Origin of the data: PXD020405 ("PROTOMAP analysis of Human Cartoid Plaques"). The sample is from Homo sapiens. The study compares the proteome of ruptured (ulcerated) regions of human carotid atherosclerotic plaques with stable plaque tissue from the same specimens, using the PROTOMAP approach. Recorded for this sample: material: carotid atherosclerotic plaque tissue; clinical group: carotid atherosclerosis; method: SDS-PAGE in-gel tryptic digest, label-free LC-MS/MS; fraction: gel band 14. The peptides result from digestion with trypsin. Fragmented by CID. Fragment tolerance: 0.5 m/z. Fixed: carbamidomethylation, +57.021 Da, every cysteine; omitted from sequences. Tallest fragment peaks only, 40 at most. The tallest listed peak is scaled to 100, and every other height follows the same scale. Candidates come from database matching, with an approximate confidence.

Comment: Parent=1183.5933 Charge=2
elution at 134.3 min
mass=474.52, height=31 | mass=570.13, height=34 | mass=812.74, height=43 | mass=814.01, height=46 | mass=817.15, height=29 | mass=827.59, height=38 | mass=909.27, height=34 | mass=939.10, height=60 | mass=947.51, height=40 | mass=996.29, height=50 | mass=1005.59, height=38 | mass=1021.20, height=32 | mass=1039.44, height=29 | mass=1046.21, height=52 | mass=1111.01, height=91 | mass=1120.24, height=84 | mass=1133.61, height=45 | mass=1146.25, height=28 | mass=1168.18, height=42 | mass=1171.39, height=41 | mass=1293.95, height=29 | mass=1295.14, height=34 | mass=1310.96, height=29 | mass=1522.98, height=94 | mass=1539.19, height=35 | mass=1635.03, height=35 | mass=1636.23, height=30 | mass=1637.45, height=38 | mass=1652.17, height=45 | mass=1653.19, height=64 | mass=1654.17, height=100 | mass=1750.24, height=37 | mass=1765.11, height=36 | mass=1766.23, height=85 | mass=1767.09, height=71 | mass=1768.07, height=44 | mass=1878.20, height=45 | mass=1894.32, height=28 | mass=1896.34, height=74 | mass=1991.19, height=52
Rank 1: no peptide assigned
Observed mass: 2365.172 Da